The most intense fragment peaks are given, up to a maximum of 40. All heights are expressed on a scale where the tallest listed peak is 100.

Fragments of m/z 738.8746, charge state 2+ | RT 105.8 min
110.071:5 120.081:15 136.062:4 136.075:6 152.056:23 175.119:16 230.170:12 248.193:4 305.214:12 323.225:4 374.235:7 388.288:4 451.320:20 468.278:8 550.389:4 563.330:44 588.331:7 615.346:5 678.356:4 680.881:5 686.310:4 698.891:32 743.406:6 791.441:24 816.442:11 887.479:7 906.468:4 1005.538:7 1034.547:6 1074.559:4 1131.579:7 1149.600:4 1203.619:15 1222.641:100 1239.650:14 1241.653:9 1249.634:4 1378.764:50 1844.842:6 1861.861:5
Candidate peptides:
1. [TMTpro]-S[Phospho]VDLDAFVAR [99%]
Formula: C56[13C]7H103N14[15N]2O22P
Calculated monoisotopic mass: 1475.7346 Da
Intensity explained: 30%
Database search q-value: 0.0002
From protein: CD2-associated protein (Cd2ap, Q9JLQ0)
Position in protein: 458-467
Organism: Mus musculus
Order not shown by the fragments: A6-A9
Ion assignments: y1 at 175.119 | y5 at 563.330 | y6 at 678.356 | y7 at 791.441 | y8 at 906.468 | y9 at 1005.538 | b3 at 686.310 | b3-H3PO4 at 588.331 | b5-H3PO4 at 816.442 | b6-H3PO4 at 887.479 | b7-H3PO4 at 1034.547 | imm. F at 120.081 | whole tag at 305.214

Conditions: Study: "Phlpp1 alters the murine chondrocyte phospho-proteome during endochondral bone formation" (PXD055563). The sample was sourced from Mus musculus. The study asks whether the phosphatases Phlpp1 and Phlpp2 regulate endochondral ossification and how their loss changes chondrocyte signaling. Chondrocytes from wild type, Phlpp1-/-, Phlpp2-/- and Phlpp1/2 double knockout mice were profiled by TMTpro-multiplexed total and phospho-proteomics, alongside transcriptomics. Experimental condition: material: chondrocytes; extract: phosphopeptide enriched (Fe-NTA); fraction: 06. The proteins had been digested by trypsin. The instrument used was Orbitrap Fusion Lumos.